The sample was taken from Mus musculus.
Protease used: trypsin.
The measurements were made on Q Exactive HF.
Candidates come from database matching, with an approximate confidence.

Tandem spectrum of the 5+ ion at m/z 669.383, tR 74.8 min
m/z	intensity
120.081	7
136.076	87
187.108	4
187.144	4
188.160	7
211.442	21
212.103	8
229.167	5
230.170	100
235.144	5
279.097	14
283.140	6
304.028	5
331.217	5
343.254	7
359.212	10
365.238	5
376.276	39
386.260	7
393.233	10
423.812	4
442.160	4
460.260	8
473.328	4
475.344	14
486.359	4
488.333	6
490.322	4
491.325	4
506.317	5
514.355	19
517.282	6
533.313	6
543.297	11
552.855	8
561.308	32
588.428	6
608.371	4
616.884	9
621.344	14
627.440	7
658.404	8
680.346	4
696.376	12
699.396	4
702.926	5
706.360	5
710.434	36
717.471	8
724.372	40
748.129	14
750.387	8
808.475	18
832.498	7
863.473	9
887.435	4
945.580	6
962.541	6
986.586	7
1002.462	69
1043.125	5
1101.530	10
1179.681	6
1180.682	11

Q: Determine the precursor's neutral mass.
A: The calculation (m/z − 1.00728) × 5 returns 3341.879 Da.

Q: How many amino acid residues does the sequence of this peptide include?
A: The peptide has 21 residues.

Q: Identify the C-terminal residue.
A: That is lysine (K).

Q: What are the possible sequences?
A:
- [TMT6plex]-ETTYYDVLGVK[TMT6plex]PNATQEELK[TMT6plex]K[TMT6plex] (99%)

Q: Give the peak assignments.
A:
ion	m/z
y1 +K[TMT6plex]	376.276
y3++ +LK[TMT6plex]	423.812
y4++ +E	488.333
y5++ +E	552.855
y6++ +Q	616.884
y8++ +AT	702.926
y10++ +PN	808.475
y11+++ +K[TMT6plex]	658.404
y13+++ +GV	710.434
y14+++ +L	748.129
b1 +[TMT6plex]-E	359.212
b2 +T	460.260
b3 +T	561.308
b4 +Y	724.372
b5 +Y	887.435
b6 +D	1002.462
b7 +V	1101.530
y6-NH3++	608.371
b3-H2O	543.297
b4-H2O	706.360
a1	331.217
a3	533.313
a4	696.376
int(PN)	212.103
int(YD)	279.097
int(PNA)	283.140
int(YYD)	442.160
int(GVK[TMT6plex])	514.355
int(LGVK[TMT6plex])	627.440
imm Y	136.076
cleaved tag	230.170
Likely interfering peptide: [TMT6plex]-YLDEIVK[TMT6plex] (2+), giving y2 475.344, b2 506.317, y3 588.428, b3 621.344, y4 717.471, b4 750.387, y5 832.498, b5 863.473, y6 945.580, b6 962.541